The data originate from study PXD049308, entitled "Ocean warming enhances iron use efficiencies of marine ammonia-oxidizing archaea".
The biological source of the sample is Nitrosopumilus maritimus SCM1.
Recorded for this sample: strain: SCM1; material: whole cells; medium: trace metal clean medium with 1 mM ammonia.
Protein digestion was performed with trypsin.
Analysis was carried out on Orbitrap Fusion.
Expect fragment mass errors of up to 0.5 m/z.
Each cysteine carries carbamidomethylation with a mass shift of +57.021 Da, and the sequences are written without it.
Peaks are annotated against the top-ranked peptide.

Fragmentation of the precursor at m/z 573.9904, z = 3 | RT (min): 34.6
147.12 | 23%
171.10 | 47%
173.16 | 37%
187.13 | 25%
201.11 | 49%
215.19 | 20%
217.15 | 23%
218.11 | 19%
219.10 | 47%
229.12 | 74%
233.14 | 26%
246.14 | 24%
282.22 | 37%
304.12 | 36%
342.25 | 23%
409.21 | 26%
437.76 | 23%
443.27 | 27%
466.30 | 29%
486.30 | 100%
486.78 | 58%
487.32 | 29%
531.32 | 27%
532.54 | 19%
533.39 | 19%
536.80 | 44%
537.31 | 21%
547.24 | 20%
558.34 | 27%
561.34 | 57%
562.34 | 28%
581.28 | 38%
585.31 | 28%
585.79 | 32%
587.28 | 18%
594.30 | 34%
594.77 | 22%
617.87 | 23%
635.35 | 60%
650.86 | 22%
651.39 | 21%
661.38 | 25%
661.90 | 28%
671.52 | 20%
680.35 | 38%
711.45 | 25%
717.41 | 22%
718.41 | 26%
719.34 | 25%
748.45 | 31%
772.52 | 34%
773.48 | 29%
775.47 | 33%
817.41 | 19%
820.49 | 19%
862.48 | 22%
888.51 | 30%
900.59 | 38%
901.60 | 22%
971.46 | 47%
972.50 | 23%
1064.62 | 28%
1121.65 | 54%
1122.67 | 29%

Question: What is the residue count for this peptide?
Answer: 16 residues.

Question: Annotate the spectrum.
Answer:
147.12	y1
173.16	a2
201.11	b2
282.22	b3-H2O
486.30	b5
561.34	y10++
617.87	y11++
661.38	y12++
820.49	y7
900.59	b9
901.60	b9 isotope
1064.62	y9
1121.65	y10
1122.67	y10 isotope

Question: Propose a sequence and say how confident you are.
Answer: LSVVSIGPFTSDELKK (confidence 0.99)

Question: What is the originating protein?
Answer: Uroporphyrinogen III synthase HEM4 (Nmar_0493, A9A1A3), residues 225 to 240.